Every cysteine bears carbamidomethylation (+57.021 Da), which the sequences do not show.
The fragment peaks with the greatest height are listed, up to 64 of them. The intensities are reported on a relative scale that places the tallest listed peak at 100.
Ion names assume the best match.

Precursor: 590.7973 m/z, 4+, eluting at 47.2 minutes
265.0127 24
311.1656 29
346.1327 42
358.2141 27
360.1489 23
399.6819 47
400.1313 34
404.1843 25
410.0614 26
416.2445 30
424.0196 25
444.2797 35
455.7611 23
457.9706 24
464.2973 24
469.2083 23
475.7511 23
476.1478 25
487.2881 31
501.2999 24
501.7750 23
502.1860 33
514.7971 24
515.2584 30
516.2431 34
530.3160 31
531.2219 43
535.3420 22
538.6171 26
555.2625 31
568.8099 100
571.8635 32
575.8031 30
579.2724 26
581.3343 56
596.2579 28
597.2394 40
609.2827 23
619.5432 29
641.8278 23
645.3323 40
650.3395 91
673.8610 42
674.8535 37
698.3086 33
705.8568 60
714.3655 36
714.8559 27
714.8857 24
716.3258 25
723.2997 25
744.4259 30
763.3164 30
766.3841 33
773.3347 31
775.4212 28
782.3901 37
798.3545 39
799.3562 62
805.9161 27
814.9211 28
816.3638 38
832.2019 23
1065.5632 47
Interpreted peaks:
* 645.3323 = y5
* 782.3901 = y6
* 568.8099 = y10(2+)
* 650.3395 = y11(2+)
* 714.3655 = y12(2+)
* 444.2797 = y4-CH4SO
* 581.3343 = y5-CH4SO
* 641.8278 = y11-NH3(2+)
* 705.8568 = y12-NH3(2+)
* 805.9161 = y14-NH3(2+)
* 816.3638 = b8-H2O
Peptide: TTLDNSTTVQYAGLLHHLTM[Oxidation]K
Conf.: 90%
Lower-ranked matches: nothing close
Modified residues: oxidation on M20 | Chemical formula: C102H166N28O34S | Monoisotopic mass: 2359.1842 Da | Error: -10.2 ppm | Intensity explained: 25% | Backbone bonds with an ion: 5 of 20 | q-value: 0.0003

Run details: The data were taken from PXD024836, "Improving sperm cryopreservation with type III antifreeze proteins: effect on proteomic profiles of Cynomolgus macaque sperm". Experimental condition: organism: Macaca fascicularis; material: sperm. Peptides were generated by digestion with trypsin. Mass spectrometer: timsTOF Pro.